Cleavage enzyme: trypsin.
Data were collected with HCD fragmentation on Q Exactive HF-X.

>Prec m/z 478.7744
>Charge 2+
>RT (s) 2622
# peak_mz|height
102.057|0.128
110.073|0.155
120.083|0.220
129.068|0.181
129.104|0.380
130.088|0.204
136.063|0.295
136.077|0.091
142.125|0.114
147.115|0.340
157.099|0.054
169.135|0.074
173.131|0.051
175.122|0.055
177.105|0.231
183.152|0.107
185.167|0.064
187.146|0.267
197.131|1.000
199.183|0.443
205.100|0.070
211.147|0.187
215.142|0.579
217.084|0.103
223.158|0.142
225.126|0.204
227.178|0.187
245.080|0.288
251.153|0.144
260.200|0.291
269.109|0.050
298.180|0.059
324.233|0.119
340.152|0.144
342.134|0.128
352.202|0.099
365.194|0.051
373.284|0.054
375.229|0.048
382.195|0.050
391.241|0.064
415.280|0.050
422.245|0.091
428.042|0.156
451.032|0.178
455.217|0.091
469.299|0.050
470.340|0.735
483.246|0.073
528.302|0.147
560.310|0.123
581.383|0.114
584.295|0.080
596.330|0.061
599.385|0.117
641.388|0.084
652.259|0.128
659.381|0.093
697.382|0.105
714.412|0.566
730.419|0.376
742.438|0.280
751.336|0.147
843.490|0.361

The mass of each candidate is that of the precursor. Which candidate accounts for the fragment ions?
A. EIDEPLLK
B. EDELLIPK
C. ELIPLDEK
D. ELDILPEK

EIDEPLLK (A). Matching b and y ions: 6 for A, 3 for B, 2 for C and 3 for D.

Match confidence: near certain, 99%
Interpreted peaks: 102.06 -> a1; 129.10 -> y1-H2O; 130.09 -> y1-NH3; 147.12 -> y1; 215.14 -> a2; 225.13 -> b2-H2O; 260.20 -> y2; 324.23 -> internal PLL; 340.15 -> b3-H2O; 342.13 -> internal DEP; 373.28 -> y3; 455.22 -> internal IDEP; 470.34 -> y4; 599.39 -> y5; 697.38 -> y6-NH3; 714.41 -> y6
Looks chimeric with: ILAVGQLDK (2+), giving 227.18 -> b2; 375.23 -> y3; 560.31 -> y5; 659.38 -> y6; 730.42 -> y7